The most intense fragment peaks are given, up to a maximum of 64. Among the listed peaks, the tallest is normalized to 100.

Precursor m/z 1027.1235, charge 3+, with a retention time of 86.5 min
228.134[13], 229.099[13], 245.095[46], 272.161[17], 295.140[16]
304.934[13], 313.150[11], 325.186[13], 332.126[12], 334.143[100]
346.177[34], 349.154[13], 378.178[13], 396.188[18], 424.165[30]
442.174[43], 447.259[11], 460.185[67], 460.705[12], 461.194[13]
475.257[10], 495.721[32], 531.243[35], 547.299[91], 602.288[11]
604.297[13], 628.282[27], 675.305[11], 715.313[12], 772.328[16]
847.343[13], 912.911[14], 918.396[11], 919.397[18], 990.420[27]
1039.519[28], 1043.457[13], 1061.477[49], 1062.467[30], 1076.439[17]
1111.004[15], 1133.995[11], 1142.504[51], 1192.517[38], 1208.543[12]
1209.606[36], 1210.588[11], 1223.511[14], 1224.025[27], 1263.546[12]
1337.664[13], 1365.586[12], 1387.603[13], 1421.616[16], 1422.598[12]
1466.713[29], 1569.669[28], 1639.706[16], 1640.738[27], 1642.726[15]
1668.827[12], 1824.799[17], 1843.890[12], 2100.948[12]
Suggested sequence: M(+15.99)PSQPASGFAAFGTAGFGHADFDYISVMPS
Est. probability: 99%
Lower-ranked matches: none
Modifications: oxidation on M1 | Chemical formula: C139H195N33O43S2 | Precursor error: -1.3 ppm | Intensity explained: 41% | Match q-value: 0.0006 | Order not shown by the fragments: M1-P2, P5-A6, G13-A15, G16-D23, I25-V27, M28-S30
Peak assignments:
* 245.095 = b2
* 295.140 = PSQ-18 internal
* 313.150 = PSQ internal
* 332.126 = b3
* 334.143 = y3
* 396.188 = b4-64
* 442.174 = b4-18
* 460.185 = b4
* 628.282 = b6
* 715.313 = b7
* 772.328 = b8
* 919.397 = b9
* 990.420 = b10
* 1043.457 = b11-18
* 1061.477 = b11
* 1133.995 = b23-17^2+
* 1142.504 = b23^2+
* 1208.543 = b12
* 1224.025 = b24^2+
* 1642.726 = y15

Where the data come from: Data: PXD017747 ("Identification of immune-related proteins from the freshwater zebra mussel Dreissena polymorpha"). Organism(s): Dreissena polymorpha. The peptides come from proteins digested with trypsin. Spectra were acquired on Q Exactive HF.